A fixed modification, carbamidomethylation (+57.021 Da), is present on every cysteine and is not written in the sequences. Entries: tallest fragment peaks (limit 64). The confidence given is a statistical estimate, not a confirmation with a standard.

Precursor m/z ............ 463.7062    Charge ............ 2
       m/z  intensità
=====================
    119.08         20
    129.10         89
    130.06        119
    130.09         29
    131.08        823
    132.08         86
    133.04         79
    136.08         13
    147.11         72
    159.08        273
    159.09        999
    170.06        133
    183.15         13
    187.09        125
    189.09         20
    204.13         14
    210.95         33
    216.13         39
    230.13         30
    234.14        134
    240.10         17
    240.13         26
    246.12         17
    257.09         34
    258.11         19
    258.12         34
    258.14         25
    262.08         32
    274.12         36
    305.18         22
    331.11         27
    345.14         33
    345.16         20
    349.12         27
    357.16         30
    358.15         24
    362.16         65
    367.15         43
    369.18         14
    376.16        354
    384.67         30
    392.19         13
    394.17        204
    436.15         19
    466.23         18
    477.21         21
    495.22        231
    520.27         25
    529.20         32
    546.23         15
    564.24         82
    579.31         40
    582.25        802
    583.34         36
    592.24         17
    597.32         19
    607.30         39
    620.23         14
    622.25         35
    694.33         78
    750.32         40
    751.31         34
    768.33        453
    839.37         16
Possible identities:
#1 SAWSTCSK 0.99
PTMs: only the fixed ones
Mass error: +1.6 ppm
Bond coverage: 7 of 7
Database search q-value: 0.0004
Peptide ends: one end was not made by the enzyme
Order taken from the database: none
Annotation:
imm(W)	159.09
a(2)	131.08
y(5)	582.25
y(6)	768.33
y(6)-NH3^2+	376.16
b(2)	159.08
y(4)	495.22
y(3)	394.17
y(2)	234.14
y(1)-H2O	129.10
y(5)-H2O	564.24
imm(C(cam))	133.04
y(1)	147.11
y(6)-H2O	750.32
y(2)-H2O	216.13
int(WS)	274.12
y(6)-NH3	751.31
int(AW)	258.12
int(TC)	262.08
y(6)^2+	384.67
int(AW-CO)	230.13
y(1)-NH3	130.09
int(STC)	349.12
int(STC-H2O)	331.11
y(4)-H2O	477.21
int(ST)	189.09
b(3)	345.16
int(STCS)	436.15
int(WS-CO)	246.12
y(7)	839.37

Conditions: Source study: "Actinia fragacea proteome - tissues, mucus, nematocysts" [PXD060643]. The sample was sourced from Actinia fragacea. Conditions of this sample: material: nematocysts; extract: SDT buffer protein extract, trypsin digest. Peptides were produced with trypsin as the protease. Data acquired on Q Exactive HF.